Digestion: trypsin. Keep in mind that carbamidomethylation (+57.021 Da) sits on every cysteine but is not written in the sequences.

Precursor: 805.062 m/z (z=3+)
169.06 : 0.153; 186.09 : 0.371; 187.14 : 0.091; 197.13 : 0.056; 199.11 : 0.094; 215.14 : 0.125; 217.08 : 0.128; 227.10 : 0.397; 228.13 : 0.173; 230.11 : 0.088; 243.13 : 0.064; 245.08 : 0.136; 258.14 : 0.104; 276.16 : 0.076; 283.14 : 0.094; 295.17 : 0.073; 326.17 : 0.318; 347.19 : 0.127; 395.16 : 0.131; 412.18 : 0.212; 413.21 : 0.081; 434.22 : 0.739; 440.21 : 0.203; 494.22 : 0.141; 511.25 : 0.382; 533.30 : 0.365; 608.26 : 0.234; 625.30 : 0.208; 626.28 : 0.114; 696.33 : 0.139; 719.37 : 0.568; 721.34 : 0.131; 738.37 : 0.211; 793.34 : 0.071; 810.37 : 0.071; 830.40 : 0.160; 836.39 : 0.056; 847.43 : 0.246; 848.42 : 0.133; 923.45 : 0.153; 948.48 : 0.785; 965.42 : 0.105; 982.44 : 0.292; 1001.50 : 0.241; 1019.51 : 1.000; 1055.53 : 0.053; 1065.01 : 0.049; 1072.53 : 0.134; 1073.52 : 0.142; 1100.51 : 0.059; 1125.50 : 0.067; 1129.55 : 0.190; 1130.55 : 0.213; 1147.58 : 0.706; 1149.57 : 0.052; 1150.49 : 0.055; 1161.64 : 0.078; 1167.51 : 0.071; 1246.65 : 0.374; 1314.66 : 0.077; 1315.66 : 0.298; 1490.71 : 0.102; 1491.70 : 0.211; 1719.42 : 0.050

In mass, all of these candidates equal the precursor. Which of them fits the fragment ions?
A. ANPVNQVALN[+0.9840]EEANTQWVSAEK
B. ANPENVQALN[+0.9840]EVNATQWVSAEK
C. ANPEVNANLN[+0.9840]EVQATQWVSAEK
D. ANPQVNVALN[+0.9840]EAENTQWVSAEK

(C)
A count of matched b and y ions gives 11 for A, 13 for B, 21 for C and 11 for D.

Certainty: fairly high
Could also be: ANPEVNANLNEVQATQWVSAEK as its M+1 isotope, very low
What each peak is, assuming the first:
  276.16 y2
  347.19 y3
  434.22 y4
  533.30 y5
  719.37 y6
  847.43 y7
  948.48 y8
  1019.51 y9
  1147.58 y10
  1246.65 y11
  1490.71 y13
  1001.50 y18²⁺
  186.09 b2
  283.14 b3
  412.18 b4
  511.25 b5
  625.30 b6
  696.33 b7
  810.37 b8
  923.45 b9
  1167.51 b11
  258.14 y2-H2O
  830.40 y7-NH3
  1129.55 y10-H2O
  1130.55 y10-NH3
  169.06 b2-NH3
  395.16 b4-NH3
  494.22 b5-NH3
  608.26 b6-NH3
  793.34 b8-NH3
  1150.49 b11-NH3
  199.11 int. PE-CO
  217.08 int. N[+0.9840]E-CO
  227.10 int. PE
  228.13 int. NL
  230.11 int. TQ
  245.08 int. N[+0.9840]E
  326.17 int. PEV
  440.21 int. NPEV